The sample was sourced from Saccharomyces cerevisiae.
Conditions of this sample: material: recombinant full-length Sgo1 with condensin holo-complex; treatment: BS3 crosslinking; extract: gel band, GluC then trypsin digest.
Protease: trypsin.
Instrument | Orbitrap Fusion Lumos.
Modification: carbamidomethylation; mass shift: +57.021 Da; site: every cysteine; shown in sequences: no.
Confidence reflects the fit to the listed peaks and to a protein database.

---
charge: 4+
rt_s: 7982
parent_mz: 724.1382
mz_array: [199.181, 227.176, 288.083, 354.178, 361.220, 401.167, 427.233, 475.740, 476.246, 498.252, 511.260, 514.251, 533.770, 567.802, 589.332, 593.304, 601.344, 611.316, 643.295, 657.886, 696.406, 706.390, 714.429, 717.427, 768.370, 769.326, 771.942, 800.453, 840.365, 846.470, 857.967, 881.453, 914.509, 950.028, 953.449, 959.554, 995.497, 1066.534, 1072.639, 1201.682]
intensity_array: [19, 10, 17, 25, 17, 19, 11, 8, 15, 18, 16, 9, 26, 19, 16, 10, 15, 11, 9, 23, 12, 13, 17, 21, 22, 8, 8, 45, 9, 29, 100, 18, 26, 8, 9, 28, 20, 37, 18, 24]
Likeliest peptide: LIAHDW[Dioxidation]LNALDGDLIELLEKLDVSR - good, 85%
Formula: C129H209N33O42; Share of listed intensity explained: 78%; Bonds covered: 18 of 24; Protein match: Condensin complex subunit 3 (YCG1, Q06680); Protein's organism: Saccharomyces cerevisiae; Precursor neutral mass: 2892.524 Da; Residues whose order the peaks leave open: A3-W6, V23-R25
Fragment annotation: 199.181 = a2, 227.176 = b2, 288.083 = DGD internal, 361.220 = y3, 401.167 = LDGD internal, 476.246 = y4, 498.252 = b8^2, 533.770 = b9^2, 589.332 = y5, 601.344 = y10^2, 657.886 = y11^2, 714.429 = y12^2, 717.427 = y6, 768.370 = b6, 771.942 = y13^2, 800.453 = y14^2, 846.470 = y7, 857.967 = y15^2, 881.453 = b7, 914.509 = y16^2, 950.028 = y17^2, 959.554 = y8, 995.497 = b8, 1066.534 = b9, 1072.639 = y9, 1201.682 = y10